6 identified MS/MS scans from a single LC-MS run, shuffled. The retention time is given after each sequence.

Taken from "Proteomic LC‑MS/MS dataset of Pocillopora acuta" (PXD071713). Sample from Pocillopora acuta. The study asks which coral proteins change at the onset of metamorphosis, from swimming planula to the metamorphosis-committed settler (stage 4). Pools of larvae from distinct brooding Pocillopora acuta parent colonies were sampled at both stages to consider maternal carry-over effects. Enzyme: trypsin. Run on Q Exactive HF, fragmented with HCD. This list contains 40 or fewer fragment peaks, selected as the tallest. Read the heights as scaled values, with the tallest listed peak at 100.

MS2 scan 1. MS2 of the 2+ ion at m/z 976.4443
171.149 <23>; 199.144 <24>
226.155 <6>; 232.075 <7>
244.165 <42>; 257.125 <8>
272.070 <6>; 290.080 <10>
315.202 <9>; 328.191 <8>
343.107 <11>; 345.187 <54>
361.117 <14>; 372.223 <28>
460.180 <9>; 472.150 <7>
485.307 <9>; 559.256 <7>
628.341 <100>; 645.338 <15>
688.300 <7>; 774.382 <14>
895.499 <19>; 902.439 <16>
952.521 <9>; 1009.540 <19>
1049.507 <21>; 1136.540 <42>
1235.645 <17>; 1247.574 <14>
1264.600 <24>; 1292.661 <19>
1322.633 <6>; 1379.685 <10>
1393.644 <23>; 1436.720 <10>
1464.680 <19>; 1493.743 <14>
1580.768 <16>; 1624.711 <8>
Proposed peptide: VVEC(cam)AEQSFQEC(cam)IGAPK
Match probability: 0.99
Interpreted peaks:
  171.149 a2
  199.144 b2
  226.155 y2-H2O
  232.075 int. C(cam)A
  244.165 y2
  272.070 int. EC(cam)-H2O
  290.080 int. EC(cam)
  315.202 y3
  343.107 int. EC(cam)A-H2O
  361.117 int. EC(cam)A
  372.223 y4
  485.307 y5
  559.256 b5
  645.338 y6
  688.300 b6
  774.382 y7
  902.439 y8
  1049.507 y9
  1136.540 y10
  1247.574 y11-NH3
  1264.600 y11
  1393.644 y12
  1464.680 y13
  1624.711 y14
Recorded at 27.6 min

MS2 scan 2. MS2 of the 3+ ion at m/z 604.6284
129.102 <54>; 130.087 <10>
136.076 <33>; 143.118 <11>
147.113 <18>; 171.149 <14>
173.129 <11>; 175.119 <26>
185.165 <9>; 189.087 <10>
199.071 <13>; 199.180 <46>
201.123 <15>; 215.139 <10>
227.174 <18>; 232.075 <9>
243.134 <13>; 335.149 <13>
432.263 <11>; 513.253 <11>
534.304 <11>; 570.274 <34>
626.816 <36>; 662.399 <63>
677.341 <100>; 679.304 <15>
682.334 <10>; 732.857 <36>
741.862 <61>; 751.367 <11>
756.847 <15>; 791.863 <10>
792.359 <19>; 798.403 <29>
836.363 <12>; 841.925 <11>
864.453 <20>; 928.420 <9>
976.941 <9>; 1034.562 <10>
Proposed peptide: ESLETLNTYAEETRR
Match probability: 0.99
Interpreted peaks:
  136.076 Imm-Y
  173.129 int. SL-CO
  175.119 y1
  189.087 a2
  199.071 b2-H2O
  201.123 int. SL
  215.139 int. TL
  243.134 int. LE
  432.263 y3
  513.253 y8++
  570.274 y9++
  626.816 y10++
  677.341 y11++
  732.857 y12-H2O++
  741.862 y12++
  798.403 y13++
  841.925 y14++
Recorded at 26.1 min

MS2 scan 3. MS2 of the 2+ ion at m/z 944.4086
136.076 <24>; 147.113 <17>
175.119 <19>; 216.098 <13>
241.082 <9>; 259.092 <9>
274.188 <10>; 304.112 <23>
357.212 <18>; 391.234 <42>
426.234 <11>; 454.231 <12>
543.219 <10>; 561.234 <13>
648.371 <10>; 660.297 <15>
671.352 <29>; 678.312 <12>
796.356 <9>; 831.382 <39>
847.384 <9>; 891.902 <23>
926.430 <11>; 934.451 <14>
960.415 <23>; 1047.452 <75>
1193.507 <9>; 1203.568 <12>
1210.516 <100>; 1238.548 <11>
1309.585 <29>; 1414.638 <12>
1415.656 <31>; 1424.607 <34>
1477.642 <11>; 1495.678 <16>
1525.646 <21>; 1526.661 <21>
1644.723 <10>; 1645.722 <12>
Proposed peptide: GGTFTDVYSEC(cam)PNGEVR
Match probability: 0.99
Interpreted peaks:
  136.076 Imm-Y
  175.119 y1
  216.098 b3
  274.188 y2
  561.234 b6-H2O
  660.297 b7-H2O
  671.352 y6
  678.312 b7
  831.382 y7
  960.415 y8
  1047.452 y9
  1210.516 y10
  1309.585 y11
  1424.607 y12
  1525.646 y13
  1526.661 y13 13C
Recorded at 26.6 min

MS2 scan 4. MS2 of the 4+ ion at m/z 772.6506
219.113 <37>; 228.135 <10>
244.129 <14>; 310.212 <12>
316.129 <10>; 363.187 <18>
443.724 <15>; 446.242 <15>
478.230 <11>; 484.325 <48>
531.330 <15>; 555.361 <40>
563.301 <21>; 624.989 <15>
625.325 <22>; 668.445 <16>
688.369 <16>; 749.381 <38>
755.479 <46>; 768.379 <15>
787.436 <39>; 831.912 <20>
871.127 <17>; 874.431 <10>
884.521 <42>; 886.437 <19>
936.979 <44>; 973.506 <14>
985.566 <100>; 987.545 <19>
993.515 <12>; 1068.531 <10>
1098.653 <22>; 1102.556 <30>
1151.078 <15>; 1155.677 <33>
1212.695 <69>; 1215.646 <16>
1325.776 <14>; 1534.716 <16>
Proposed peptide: KDSFPLVWELPLKGDSFELHWSITDK
Match probability: 0.99
Interpreted peaks:
  244.129 b2
  310.212 int. PLV
  363.187 y3
  443.724 y7++
  478.230 b4
  563.301 y5
  624.989 y16+++
  625.325 y16+++ 13C
  688.369 b6
  749.381 y6
  787.436 b7
  831.912 y14++
  886.437 y7
  936.979 y16++
  973.506 b8
  993.515 y17++
  1102.556 b9
  1151.078 y19++
  1215.646 b10
  1534.716 y13
Another precursor seems to contribute: FALGGLTESLAPVLR (2+, m/z 772.45): b2 219.113, b5 446.242, y4 484.325, y5 555.361, y6 668.445, y7 755.479, y8 884.521, y9 985.566, y10 1098.653, y11 1155.677, y12 1212.695, y13 1325.776
Recorded at 47.4 min

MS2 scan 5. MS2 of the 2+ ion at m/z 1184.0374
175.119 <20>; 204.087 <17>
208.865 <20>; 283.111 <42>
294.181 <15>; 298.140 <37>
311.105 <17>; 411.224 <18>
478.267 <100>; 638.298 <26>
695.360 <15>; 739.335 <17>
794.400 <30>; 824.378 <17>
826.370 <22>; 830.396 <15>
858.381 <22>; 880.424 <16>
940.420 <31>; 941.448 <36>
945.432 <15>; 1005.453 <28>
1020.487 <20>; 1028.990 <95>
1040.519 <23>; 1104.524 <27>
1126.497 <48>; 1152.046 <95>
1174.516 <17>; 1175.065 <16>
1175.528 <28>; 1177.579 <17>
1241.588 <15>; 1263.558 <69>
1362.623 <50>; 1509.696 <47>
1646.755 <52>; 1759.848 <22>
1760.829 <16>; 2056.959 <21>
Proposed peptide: M(ox)YPAELHFVHWNSTC(cam)PSFK
Match probability: 0.99
Interpreted peaks:
  283.111 a2
  294.181 y2
  298.140 int. PAE
  311.105 b2
  411.224 int. PAEL
  478.267 y4
  638.298 y5
  739.335 y6
  826.370 y7
  858.381 b7
  880.424 y14++
  940.420 y8
  941.448 b8-CH4SO
  1005.453 b8
  1020.487 y17-NH3++
  1028.990 y17++
  1040.519 b9-CH4SO
  1104.524 b9
  1126.497 y9
  1152.046 prec-CH4SO++
  1175.528 prec-NH3++
  1177.579 b10-CH4SO
  1241.588 b10
  1263.558 y10
  1362.623 y11
  1509.696 y12
  1646.755 y13
  1759.848 y14
  2056.959 y17
Recorded at 33.4 min

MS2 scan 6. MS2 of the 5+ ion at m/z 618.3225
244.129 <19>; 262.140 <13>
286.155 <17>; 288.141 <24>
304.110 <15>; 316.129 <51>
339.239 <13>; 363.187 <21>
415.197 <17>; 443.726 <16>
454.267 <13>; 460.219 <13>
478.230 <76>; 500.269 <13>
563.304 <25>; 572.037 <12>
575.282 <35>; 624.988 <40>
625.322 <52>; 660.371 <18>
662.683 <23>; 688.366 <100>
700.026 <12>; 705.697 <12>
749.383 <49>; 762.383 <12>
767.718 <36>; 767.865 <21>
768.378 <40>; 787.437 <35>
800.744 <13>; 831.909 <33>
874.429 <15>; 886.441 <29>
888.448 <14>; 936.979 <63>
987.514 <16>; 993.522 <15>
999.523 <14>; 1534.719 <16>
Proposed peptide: KDSFPLVWELPLKGDSFELHWSITDK
Match probability: 0.99
Interpreted peaks:
  244.129 b2
  262.140 y2
  286.155 int. VW
  288.141 b5++
  316.129 int. WE
  339.239 int. PLK
  363.187 y3
  415.197 int. VWE
  443.726 y7++
  460.219 b4-H2O
  478.230 b4
  500.269 y8++
  563.304 y5
  575.282 b5
  624.988 y16+++
  625.322 y16+++ 13C
  660.371 a6
  662.683 y17+++
  688.366 b6
  705.697 y18+++
  749.383 y6
  767.718 y19+++
  767.865 y13++
  787.437 b7
  800.744 y20+++
  831.909 y14++
  886.441 y7
  888.448 y15++
  936.979 y16++
  993.522 y17++
  999.523 y8
  1534.719 y13
Recorded at 47.7 min